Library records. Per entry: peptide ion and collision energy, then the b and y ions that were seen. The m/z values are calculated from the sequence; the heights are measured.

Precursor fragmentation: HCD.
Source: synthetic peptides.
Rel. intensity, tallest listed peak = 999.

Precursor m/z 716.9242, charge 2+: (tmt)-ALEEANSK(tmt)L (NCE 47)
mass=301.207, height=999 "b1"; mass=414.291, height=470 "b2"; mass=489.360, height=150 "y2"
mass=543.334, height=549 "b3"; mass=576.392, height=150 "y3"; mass=672.377, height=460 "b4"
mass=690.435, height=80 "y4"; mass=743.414, height=170 "b5"; mass=761.472, height=100 "y5"
mass=857.457, height=130 "b6"; mass=890.514, height=50 "y6"; mass=944.489, height=60 "b7"
mass=1019.557, height=40 "y7"; mass=1132.641, height=30 "y8"

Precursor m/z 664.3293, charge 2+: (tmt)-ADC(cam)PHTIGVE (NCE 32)
mass=148.060, height=50 "y1"; mass=247.129, height=30 "y2"; mass=304.150, height=30 "y3"
mass=405.692, height=539 "b5++"; mass=416.234, height=130 "b2"; mass=417.234, height=60 "y4"
mass=456.216, height=999 "b6++"; mass=456.716, height=360 "y8++"; mass=512.758, height=210 "b7++"
mass=518.282, height=30 "y5"; mass=541.269, height=949 "b8++"; mass=576.265, height=120 "b3"
mass=590.803, height=260 "b9++"; mass=673.318, height=20 "b4"; mass=810.377, height=100 "b5"
mass=911.424, height=20 "b6"; mass=912.424, height=10 "y8"

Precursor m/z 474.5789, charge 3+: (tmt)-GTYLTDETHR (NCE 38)
mass=156.593, height=20 "y2++"; mass=175.119, height=340 "y1"; mass=207.116, height=20 "y3++"
mass=287.192, height=100 "b1"; mass=312.178, height=110 "y2"; mass=329.151, height=20 "y5++"
mass=379.675, height=10 "y6++"; mass=388.239, height=739 "b2"; mass=413.226, height=240 "y3"
mass=542.268, height=290 "y4"; mass=551.303, height=999 "b3"; mass=657.295, height=260 "y5"
mass=664.387, height=160 "b4"; mass=758.343, height=210 "y6"; mass=765.434, height=10 "b5"
mass=871.427, height=10 "y7"; mass=880.461, height=30 "b6"

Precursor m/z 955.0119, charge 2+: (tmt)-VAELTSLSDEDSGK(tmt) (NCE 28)
mass=329.239, height=599 "b1"; mass=376.276, height=130 "y1"; mass=400.276, height=300 "b2"
mass=433.297, height=140 "y2"; mass=520.329, height=999 "y3"; mass=529.318, height=589 "b3"
mass=635.356, height=190 "y4"; mass=642.402, height=480 "b4"; mass=743.450, height=320 "b5"
mass=764.399, height=410 "y5"; mass=830.482, height=200 "b6"; mass=879.426, height=130 "y6"
mass=943.566, height=240 "b7"; mass=966.458, height=440 "y7"; mass=1030.598, height=100 "b8"
mass=1079.542, height=150 "y8"; mass=1145.625, height=250 "b9"; mass=1166.574, height=220 "y9"
mass=1267.621, height=250 "y10"; mass=1274.668, height=70 "b10"; mass=1380.706, height=140 "y11"
mass=1389.695, height=270 "b11"; mass=1476.727, height=20 "b12"; mass=1509.748, height=70 "y12"
mass=1580.785, height=140 "y13"

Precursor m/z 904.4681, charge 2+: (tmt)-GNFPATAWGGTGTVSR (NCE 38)
mass=175.119, height=430 "y1"; mass=262.151, height=90 "y2"; mass=287.192, height=300 "b1"
mass=361.219, height=60 "y3"; mass=401.235, height=999 "b2"; mass=462.267, height=30 "y4"
mass=519.289, height=110 "y5"; mass=548.303, height=719 "b3"; mass=620.336, height=50 "y6"
mass=645.356, height=60 "b4"; mass=677.358, height=60 "y7"; mass=716.393, height=180 "b5"
mass=734.379, height=220 "y8"; mass=817.441, height=200 "b6"; mass=888.478, height=280 "b7"
mass=920.458, height=170 "y9"; mass=991.496, height=140 "y10"; mass=1074.557, height=70 "b8"
mass=1092.543, height=100 "y11"; mass=1131.578, height=50 "b9"; mass=1163.580, height=70 "y12"
mass=1188.600, height=30 "b10"; mass=1260.633, height=490 "y13"; mass=1289.648, height=10 "b11"
mass=1407.702, height=70 "y14"; mass=1447.717, height=20 "b13"; mass=1521.745, height=30 "y15"
mass=1633.817, height=20 "b15"

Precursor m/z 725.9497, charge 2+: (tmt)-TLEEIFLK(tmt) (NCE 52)
mass=331.218, height=999 "b1"; mass=376.276, height=430 "y1"; mass=444.302, height=390 "b2"
mass=489.360, height=130 "y2"; mass=573.345, height=779 "b3"; mass=636.428, height=90 "y3"
mass=702.387, height=549 "b4"; mass=749.512, height=20 "y4"; mass=815.471, height=80 "b5"

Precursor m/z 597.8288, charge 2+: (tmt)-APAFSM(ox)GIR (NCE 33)
mass=175.119, height=260 "y1"; mass=288.203, height=10 "y2"; mass=301.207, height=999 "b1"
mass=345.224, height=50 "y3"; mass=398.260, height=10 "b2"; mass=447.729, height=40 "y8++"
mass=469.297, height=70 "b3"; mass=579.292, height=10 "y5"; mass=616.366, height=120 "b4"
mass=703.398, height=70 "b5"; mass=726.360, height=10 "y6"; mass=850.433, height=20 "b6"
mass=894.450, height=210 "y8"; mass=907.455, height=50 "b7"; mass=1020.539, height=20 "b8"

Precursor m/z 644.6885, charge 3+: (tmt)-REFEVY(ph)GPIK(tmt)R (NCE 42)
mass=175.119, height=999 "y1"; mass=193.639, height=50 "b1++"; mass=258.161, height=130 "b2++"
mass=266.692, height=190 "y2++"; mass=331.695, height=80 "b3++"; mass=371.760, height=160 "y4++"
mass=386.271, height=380 "b1"; mass=396.216, height=589 "b4++"; mass=400.271, height=170 "y5++"
mass=445.750, height=210 "b5++"; mass=521.786, height=60 "y6++"; mass=532.377, height=60 "y2"
mass=567.265, height=150 "b6++"; mass=571.320, height=250 "y7++"; mass=595.776, height=110 "b7++"
mass=635.842, height=50 "y8++"; mass=662.382, height=70 "b3"; mass=709.376, height=90 "y9++"
mass=742.514, height=50 "y4"; mass=773.897, height=70 "y10++"; mass=791.425, height=280 "b4"
mass=799.535, height=90 "y5"; mass=879.473, height=190 "b10++"; mass=890.493, height=90 "b5"
mass=1042.565, height=30 "y6"; mass=1133.523, height=40 "b6"; mass=1190.544, height=40 "b7"

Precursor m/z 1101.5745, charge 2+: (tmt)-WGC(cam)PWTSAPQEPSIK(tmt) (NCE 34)
mass=376.276, height=529 "y1"; mass=416.250, height=250 "b1"; mass=473.271, height=140 "b2"
mass=489.360, height=130 "y2"; mass=514.303, height=10 "y7++"; mass=576.392, height=40 "y3"
mass=633.302, height=509 "b3"; mass=673.445, height=999 "y4"; mass=730.354, height=20 "b4"
mass=785.427, height=20 "y12++"; mass=802.487, height=110 "y5"; mass=916.434, height=130 "b5"
mass=930.546, height=30 "y6"; mass=1017.481, height=140 "b6"; mass=1027.599, height=539 "y7"
mass=1098.636, height=80 "y8"; mass=1104.513, height=170 "b7"; mass=1175.551, height=240 "b8"
mass=1185.668, height=90 "y9"; mass=1286.715, height=50 "y10"; mass=1400.662, height=20 "b10"
mass=1529.704, height=60 "b11"; mass=1569.847, height=40 "y12"